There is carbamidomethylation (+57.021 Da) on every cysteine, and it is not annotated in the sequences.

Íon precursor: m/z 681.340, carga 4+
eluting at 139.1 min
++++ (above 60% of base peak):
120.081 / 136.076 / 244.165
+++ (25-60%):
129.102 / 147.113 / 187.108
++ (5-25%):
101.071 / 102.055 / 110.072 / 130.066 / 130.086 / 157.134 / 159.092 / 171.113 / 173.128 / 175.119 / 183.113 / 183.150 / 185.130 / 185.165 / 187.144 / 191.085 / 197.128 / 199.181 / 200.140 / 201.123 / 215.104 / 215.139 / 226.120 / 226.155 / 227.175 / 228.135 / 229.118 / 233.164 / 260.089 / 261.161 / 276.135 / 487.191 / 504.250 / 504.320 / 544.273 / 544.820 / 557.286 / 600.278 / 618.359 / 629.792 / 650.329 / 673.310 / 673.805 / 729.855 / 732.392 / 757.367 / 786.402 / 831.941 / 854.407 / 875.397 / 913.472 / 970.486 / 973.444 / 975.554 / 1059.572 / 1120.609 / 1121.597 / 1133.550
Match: EIDM(ox)LLKEYLLSGDISEAEHCLK
Estimated probability: 0.90
Other candidates: none in contention
Modified residues: oxidation on M4
Elemental formula: C118H192N28O41S2
Calculated monoisotopic mass: 2721.3241 Da
Intensity explained: 34%
Backbone bonds with an ion: 8 of 22
Protein: Programmed cell death protein 4 (PDCD4, Q53EL6)
Species: Homo sapiens
Measured neutral mass: 2721.331 Da
Order not fixed by the main ion series: E1-Y9, G13-I15, S16-E17, A18-E19, H20-L22
Peak annotations: 147.11 y1 +K | 557.29 y4 +HCL | 757.37 y6 +AE | 973.44 y8 +SE | 629.79 y11++ +GDI | 673.31 y12++ +S | 729.86 y13++ +L | 786.40 y14++ +L | 129.10 y1-H2O | 130.09 y1-NH3 | 487.19 b4-H2O | 600.28 b5-H2O | 970.49 b8-H2O | 1133.55 b9-H2O | 102.06 a1 | 215.14 a2 | 260.09 internal-SGD | 110.07 imm. H | 136.08 imm. Y

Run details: Species of origin: Homo sapiens. Conditions of this sample: strain: primary erythroid progenitor (CFU-E) cells; material: whole cell lysate; clinical group: healthy donor; treatment: unstimulated, growth factor deprived; method: label-free LC-MS/MS, Q Exactive. Protease: trypsin. Fragmentation was done with HCD.